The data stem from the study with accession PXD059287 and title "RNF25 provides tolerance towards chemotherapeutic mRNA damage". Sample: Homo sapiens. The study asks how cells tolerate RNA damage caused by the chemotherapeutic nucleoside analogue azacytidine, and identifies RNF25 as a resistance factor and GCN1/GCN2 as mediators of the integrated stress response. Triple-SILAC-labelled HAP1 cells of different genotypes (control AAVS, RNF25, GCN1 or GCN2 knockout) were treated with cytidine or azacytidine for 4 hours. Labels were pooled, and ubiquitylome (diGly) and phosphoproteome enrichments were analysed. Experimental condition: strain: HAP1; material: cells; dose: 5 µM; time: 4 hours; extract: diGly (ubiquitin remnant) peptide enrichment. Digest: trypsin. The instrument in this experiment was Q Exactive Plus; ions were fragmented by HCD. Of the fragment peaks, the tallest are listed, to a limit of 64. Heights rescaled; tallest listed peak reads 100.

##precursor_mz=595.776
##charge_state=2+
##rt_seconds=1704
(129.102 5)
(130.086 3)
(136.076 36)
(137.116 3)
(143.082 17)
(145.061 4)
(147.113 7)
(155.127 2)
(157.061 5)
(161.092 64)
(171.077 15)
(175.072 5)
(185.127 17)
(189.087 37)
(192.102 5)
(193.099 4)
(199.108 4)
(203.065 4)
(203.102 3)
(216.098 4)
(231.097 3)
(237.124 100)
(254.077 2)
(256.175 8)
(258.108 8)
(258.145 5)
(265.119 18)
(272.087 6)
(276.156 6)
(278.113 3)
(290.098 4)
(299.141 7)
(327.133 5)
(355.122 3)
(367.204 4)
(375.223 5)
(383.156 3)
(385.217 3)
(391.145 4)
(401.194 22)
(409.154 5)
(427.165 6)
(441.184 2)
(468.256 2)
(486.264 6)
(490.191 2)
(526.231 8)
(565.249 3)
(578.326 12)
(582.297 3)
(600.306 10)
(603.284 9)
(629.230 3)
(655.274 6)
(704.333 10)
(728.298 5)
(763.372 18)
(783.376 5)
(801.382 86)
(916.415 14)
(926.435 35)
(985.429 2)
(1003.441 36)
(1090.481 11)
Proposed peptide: TYYYNTETK[Label:13C(6)15N(2)] (prob. 99%)
Calculated monoisotopic mass: 1189.5383 Da | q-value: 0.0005 | Taxon: Homo sapiens | Observed mass: 1189.537 Da | Residues whose order the peaks leave open: T1-Y2
Marked peaks:
136.076 immonium Y
137.116 y1-H2O
155.127 y1
237.124 a2
256.175 y2
265.119 b2
367.204 y3-H2O
385.217 y3
468.256 y4-H2O
486.264 y4
582.297 y5-H2O
600.306 y5
763.372 y6
926.435 y7